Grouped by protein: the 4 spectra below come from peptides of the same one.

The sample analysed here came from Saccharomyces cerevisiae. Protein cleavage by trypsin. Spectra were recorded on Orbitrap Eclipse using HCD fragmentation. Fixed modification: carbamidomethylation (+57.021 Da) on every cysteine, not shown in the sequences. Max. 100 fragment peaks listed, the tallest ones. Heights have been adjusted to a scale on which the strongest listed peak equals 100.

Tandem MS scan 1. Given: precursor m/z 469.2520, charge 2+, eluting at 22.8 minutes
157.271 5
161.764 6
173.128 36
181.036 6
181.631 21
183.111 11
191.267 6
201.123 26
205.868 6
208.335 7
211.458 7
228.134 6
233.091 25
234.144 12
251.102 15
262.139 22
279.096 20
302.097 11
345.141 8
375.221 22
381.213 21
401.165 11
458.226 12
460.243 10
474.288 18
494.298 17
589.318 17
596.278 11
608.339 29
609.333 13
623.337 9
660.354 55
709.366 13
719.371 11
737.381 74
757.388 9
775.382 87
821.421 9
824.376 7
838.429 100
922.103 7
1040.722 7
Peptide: VTENLFSK (near certain, 99%)
Assigned peaks: 173.128 is a2, 183.111 is b2-18, 201.123 is b2, 228.134 is int NL, 234.144 is y2, 345.141 is int TEN, 381.213 is y3, 458.226 is int TENL, 460.243 is precursor-18^2+, 494.298 is y4, 608.339 is y5, 719.371 is y6-18, 737.381 is y6, 838.429 is y7

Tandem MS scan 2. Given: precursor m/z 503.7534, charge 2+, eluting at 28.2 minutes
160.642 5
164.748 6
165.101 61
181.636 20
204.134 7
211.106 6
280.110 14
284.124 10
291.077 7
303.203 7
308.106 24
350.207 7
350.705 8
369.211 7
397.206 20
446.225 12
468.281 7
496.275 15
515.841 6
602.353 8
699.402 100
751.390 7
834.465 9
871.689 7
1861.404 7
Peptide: FCPGEIVGK (near certain, 99%)
Assigned peaks: 204.134 is y2, 280.110 is a2, 284.124 is int PGE, 303.203 is y3, 308.106 is b2, 350.207 is y7^2+, 397.206 is int PGEI, 496.275 is int PGEIV, 602.353 is y6, 699.402 is y7

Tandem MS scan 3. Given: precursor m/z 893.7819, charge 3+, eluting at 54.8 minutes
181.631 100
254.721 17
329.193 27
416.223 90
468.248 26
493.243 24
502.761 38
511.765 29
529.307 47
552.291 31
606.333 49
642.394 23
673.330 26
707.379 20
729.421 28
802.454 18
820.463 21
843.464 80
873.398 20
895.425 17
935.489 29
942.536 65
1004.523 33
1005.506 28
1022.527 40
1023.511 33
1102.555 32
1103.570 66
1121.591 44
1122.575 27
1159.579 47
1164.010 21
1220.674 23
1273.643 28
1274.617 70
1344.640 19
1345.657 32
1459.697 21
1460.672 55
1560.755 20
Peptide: LGNHAITIDSVVDANGCVNSLISGPR (very likely, 90%)
Assigned peaks: 329.193 is y3, 416.223 is y4, 468.248 is b9^2+, 493.243 is b5, 502.761 is b10-18^2+, 511.765 is b10^2+, 529.307 is y5, 552.291 is b11-18^2+, 606.333 is b6, 642.394 is y6, 707.379 is b7, 729.421 is y7, 802.454 is b8-18, 820.463 is b8, 843.464 is y8, 935.489 is b9, 942.536 is y9, 1004.523 is b10-18, 1005.506 is b10-17, 1022.527 is b10, 1102.555 is y10, 1103.570 is b11-18, 1121.591 is b11, 1159.579 is y11, 1220.674 is b12, 1273.643 is y12, 1274.617 is y25-18^2+, 1459.697 is y14, 1560.755 is b16-17

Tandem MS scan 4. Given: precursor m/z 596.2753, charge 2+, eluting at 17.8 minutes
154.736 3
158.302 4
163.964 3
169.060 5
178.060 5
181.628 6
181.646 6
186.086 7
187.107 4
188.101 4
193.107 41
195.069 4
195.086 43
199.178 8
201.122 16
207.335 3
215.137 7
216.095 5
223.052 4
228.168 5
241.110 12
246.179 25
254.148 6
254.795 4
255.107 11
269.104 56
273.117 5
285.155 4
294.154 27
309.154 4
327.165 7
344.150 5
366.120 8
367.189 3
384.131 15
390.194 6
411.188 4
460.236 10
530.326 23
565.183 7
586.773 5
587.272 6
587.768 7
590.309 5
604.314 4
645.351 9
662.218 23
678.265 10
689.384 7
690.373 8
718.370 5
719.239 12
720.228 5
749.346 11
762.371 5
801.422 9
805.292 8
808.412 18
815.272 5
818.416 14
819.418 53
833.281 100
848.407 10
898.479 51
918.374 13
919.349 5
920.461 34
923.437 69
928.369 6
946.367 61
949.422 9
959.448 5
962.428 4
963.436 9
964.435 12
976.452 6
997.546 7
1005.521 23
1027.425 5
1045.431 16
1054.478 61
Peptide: HMDYDGNIVK (near certain, 99%)
Assigned peaks: 228.168 is y2-18, 241.110 is a2, 246.179 is y2, 269.104 is b2, 285.155 is int GNI, 366.120 is b3-18, 384.131 is b3, 530.326 is y5, 587.272 is precursor-18^2+, 645.351 is y6, 662.218 is b5, 719.239 is b6, 805.292 is a7, 808.412 is y7, 815.272 is b7-18, 833.281 is b7, 918.374 is a8, 923.437 is y8, 946.367 is b8, 1027.425 is b9-18, 1045.431 is b9, 1054.478 is y9

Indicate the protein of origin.
Nucleoporin POM152 (POM152, P39685).

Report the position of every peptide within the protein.
FCPGEIVGK (596-604), HMDYDGNIVK (861-870), VTENLFSK (934-941), LGNHAITIDSVVDANGCVNSLISGPR (1111-1136).

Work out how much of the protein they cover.
4% (53 of 1337 residues).